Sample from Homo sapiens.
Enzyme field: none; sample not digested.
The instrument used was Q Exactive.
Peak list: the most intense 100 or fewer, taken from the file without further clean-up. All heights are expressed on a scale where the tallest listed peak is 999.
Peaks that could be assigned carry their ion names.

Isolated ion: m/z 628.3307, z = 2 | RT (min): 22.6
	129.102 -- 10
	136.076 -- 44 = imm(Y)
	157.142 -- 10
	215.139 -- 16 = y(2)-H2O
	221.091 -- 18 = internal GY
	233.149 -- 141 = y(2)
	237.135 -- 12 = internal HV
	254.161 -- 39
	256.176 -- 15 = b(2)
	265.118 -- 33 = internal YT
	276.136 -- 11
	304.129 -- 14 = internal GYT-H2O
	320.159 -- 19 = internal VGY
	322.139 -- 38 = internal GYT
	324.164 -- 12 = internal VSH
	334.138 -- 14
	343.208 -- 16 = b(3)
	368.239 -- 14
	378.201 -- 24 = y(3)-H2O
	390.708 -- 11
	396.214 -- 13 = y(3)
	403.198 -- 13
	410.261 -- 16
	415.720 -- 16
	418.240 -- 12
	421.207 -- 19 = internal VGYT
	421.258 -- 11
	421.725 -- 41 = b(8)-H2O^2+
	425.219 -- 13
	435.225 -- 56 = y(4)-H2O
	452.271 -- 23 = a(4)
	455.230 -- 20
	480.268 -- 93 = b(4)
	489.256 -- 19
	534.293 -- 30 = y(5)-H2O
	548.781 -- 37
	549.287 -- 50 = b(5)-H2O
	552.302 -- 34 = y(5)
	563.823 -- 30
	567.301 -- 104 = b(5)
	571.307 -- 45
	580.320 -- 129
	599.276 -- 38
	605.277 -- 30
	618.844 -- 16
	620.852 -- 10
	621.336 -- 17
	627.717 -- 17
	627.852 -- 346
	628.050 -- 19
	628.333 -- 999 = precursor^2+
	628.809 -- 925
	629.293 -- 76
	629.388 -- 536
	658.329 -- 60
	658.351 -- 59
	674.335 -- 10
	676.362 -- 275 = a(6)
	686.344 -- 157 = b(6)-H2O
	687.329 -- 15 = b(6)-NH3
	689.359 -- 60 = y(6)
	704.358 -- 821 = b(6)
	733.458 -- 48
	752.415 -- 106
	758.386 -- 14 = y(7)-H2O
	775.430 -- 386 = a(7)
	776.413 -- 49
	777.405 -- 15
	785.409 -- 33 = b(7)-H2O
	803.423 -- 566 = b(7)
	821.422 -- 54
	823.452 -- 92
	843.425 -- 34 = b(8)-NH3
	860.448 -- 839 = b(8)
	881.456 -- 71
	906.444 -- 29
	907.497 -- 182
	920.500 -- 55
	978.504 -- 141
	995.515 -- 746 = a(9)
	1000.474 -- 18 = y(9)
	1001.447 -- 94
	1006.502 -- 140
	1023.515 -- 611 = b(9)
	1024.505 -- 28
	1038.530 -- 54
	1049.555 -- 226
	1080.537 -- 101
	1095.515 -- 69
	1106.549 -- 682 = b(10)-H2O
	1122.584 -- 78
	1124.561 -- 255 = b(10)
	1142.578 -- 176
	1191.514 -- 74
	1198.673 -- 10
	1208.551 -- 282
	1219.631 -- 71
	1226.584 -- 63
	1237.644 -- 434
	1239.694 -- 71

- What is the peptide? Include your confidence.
  RVSHSHVGYTL (secure)

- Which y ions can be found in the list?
  y2, y3, y5, y6 and y9.

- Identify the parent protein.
  Hematopoietic SH2 domain-containing protein (HSH2D, Q96JZ2), residues 59 to 69.